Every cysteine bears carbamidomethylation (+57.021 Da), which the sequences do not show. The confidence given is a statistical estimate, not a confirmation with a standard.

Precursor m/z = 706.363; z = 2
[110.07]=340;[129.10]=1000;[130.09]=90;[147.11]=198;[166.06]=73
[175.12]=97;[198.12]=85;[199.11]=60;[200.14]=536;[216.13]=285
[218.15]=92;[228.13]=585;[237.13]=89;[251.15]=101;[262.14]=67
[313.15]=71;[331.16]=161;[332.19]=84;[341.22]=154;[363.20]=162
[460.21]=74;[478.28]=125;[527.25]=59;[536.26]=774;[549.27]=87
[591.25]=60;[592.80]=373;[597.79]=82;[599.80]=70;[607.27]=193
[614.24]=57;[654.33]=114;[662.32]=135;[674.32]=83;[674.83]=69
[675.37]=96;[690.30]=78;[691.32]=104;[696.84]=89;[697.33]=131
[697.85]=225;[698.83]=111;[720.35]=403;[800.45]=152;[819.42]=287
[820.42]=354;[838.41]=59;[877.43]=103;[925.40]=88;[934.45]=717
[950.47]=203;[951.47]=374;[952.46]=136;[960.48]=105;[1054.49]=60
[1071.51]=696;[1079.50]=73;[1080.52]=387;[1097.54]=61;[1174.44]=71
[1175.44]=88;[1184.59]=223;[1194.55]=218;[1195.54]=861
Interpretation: NIIHGSDTLENAK (99%)
Calculated mass: 1410.7103 Da
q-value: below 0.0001
Precursor neutral mass: 1410.711 Da
Stretches of unproven order: N1-I2, S6-D7, L9-E10
Marked peaks:
110.07 immonium H
129.10 y1-H2O
130.09 y1-NH3
147.11 y1
200.14 a2
218.15 y2
228.13 b2
251.15 int. IH
332.19 y3
341.22 b3
478.28 b4
527.25 y10-H2O(2+)
536.26 y10(2+)
592.80 y11(2+)
597.79 b11(2+)
675.37 y6
697.85 p-NH3(2+)
838.41 b8
877.43 y8
934.45 y9
1054.49 y10-NH3
1071.51 y10
1184.59 y11
Likely interfering peptide: SKDEMVLEDSTR, 2+, precursor 705.33. Ions: y1 175.12, b2 216.13, b3 331.16, y3 363.20, b5 591.25, y5 607.27, y6 720.35, y7 819.42, y8 950.47, y9 1079.50

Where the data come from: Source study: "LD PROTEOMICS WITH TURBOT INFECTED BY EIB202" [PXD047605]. organism=Scophthalmus maximus. Experimental condition: material: liver lipid droplets; time: 48 hours post-injection; treatment: PBS injection (control). The digest was prepared with trypsin. Recorded with HCD fragmentation (instrument: Q Exactive HF).